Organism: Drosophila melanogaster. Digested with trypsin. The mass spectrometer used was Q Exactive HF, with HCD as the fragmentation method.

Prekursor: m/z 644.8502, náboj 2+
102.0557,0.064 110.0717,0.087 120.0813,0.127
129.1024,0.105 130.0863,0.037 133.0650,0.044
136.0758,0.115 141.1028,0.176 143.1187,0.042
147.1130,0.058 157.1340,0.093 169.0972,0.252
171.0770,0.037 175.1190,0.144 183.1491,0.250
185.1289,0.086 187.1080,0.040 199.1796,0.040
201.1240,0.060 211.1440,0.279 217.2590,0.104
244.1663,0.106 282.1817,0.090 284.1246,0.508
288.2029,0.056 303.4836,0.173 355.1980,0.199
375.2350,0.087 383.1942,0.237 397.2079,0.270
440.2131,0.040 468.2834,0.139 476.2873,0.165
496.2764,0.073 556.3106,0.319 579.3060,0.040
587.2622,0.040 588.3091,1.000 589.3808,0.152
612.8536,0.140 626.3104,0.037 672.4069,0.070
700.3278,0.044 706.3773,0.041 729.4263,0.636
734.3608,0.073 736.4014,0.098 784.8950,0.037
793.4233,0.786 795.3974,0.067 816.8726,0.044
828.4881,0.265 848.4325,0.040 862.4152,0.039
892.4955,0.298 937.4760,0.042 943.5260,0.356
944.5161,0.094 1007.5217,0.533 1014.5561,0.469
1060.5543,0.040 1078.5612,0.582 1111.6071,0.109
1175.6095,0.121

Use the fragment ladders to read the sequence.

The neutral mass is 1287.686 Da for the 2+ precursor at m/z 644.8502.

From the C-terminus, the y series, with water plus one proton (19.018) as its origin:
y1 175.1190: +156.1012 = R
y2 288.2029: +113.0839 = L/I
y3 375.2350: +87.0321 = S
y4 476.2873: +101.0523 = T
y6 736.4014: +260.1141 = a gap consistent with L/I + M(+15.99), or P + Y
y7 793.4233: +57.0219 = G
y8 892.4955: +99.0722 = V
y9 1007.5217: +115.0262 = D
y10 1078.5612: +71.0395 = A
y11 1175.6095: +97.0483 = P
What remains between the final y ion and the whole peptide (MH+)? 113.08 = L/I

With a proton (1.007) as the starting point, the b ladder from the N-terminus reads:
b2 211.1440: +210.1367 = a gap consistent with L/I + P
b3 282.1817: +71.0377 = A
b4 397.2079: +115.0262 = D
b5 496.2764: +99.0685 = V
b7 700.3278: +204.0514 = a gap consistent with C + T, or G + M(+15.99)

Joining the ladders at b 700.3278 and y 736.4014: 147.03 = M(+15.99)
Joining the ladders at b 700.3278 and y 476.2873: 113.09 = L/I

The spectrum matches LPADVGM[Oxidation]LTSLR, whose calculated mass is 1287.686 Da. The masses do not tell L from I, so that choice is not read from the ladders.

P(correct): 99%
Matched peaks: 141.10 PA-CO internal, 169.10 PA internal, 175.12 y1, 183.15 a2, 201.12 SL internal, 211.14 b2, 282.18 b3, 284.12 PAD internal, 288.20 y2, 375.24 y3, 383.19 PADV internal, 397.21 b4, 440.21 PADVG internal, 468.28 a5, 476.29 y4, 496.28 b5, 556.31 y11-CH4SO++, 579.31 y11-H2O++, 588.31 y11++, 612.85 precursor-CH4SO++, 672.41 y6-CH4SO, 700.33 b7, 729.43 y7-CH4SO, 736.40 y6, 793.42 y7, 828.49 y8-CH4SO, 892.50 y8, 943.53 y9-CH4SO, 1007.52 y9, 1014.56 y10-CH4SO, 1060.55 y10-H2O, 1078.56 y10, 1111.61 y11-CH4SO, 1175.61 y11